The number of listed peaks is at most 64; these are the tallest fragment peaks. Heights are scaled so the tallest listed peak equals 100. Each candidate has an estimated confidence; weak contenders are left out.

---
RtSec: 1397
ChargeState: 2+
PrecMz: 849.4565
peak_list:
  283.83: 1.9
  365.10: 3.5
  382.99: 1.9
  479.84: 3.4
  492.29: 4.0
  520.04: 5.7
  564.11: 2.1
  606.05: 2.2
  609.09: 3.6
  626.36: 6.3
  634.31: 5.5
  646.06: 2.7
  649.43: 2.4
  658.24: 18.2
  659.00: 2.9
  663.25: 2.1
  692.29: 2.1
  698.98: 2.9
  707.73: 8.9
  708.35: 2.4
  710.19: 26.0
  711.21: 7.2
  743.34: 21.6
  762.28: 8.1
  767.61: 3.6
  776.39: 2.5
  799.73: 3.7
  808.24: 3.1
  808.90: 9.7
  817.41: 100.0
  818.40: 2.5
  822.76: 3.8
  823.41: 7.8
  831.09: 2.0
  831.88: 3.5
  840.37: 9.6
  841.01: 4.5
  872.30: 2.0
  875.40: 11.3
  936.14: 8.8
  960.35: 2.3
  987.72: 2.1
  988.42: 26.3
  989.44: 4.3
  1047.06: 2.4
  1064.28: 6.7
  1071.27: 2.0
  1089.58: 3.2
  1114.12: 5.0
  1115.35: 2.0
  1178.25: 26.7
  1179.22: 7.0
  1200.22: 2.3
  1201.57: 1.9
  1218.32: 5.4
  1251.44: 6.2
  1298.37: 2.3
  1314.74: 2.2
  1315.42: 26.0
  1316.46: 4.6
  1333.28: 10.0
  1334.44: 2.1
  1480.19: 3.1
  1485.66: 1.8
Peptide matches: {"VLAVHNQLITEDM[Oxidation]AK": "99%"}
Mods: oxidation on M13
Formula: C73H124N20O24S
Monoisotopic mass: 1696.8818 Da
Precursor mass error: +9.8 ppm
Bonds covered: 12 of 14
Taxon: Trichococcus patagoniensis
Neutral mass: 1696.898 Da
Fragment assignments:
mz,ion
1178.25,y10
988.42,b9
1315.42,y11
710.19,y6
743.34,y13++
658.24,y11++
875.40,b8
1333.28,b12
840.37,precursor-H2O++
707.73,y12++
936.14,y8
762.28,b7
711.21,y6 iso1
1179.22,y10 iso1
1064.28,y9
520.04,b5
634.31,b6
1218.32,b11
989.44,b9 iso1
799.73,y14++
609.09,y5
479.84,y4
1089.58,b10
960.35,a9
1298.37,y11-NH3
606.05,a6
1334.44,b12 iso1
1201.57,b11-NH3
382.99,b4

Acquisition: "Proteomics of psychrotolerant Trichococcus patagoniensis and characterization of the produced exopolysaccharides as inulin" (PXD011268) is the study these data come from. The origin of the sample is Trichococcus patagoniensis. Enzyme: trypsin. Mass spectrometer LTQ Orbitrap, fragmentation CID. The fragment scans are low resolution (about ±0.5 m/z).